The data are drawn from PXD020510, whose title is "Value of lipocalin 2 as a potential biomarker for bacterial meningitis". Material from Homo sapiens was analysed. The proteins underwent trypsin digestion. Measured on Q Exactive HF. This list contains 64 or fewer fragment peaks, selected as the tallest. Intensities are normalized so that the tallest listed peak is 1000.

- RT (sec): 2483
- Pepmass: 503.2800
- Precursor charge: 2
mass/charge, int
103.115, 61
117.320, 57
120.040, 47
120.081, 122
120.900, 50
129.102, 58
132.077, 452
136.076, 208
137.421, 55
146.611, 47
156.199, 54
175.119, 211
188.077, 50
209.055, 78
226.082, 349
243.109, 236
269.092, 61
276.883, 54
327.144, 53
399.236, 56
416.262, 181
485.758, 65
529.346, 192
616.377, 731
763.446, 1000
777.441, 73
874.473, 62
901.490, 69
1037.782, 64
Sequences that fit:
1. GQGFSLIQR (0.50)
2. GGQFSLIQR (0.50)
Neutral mass: 1004.545 Da
Identified fragments for the first candidate: 120.081 (imm F) | 175.119 (y1) | 226.082 (b3-NH3) | 243.109 (b3) | 399.236 (y3-NH3) | 416.262 (y3) | 529.346 (y4) | 616.377 (y5) | 763.446 (y6)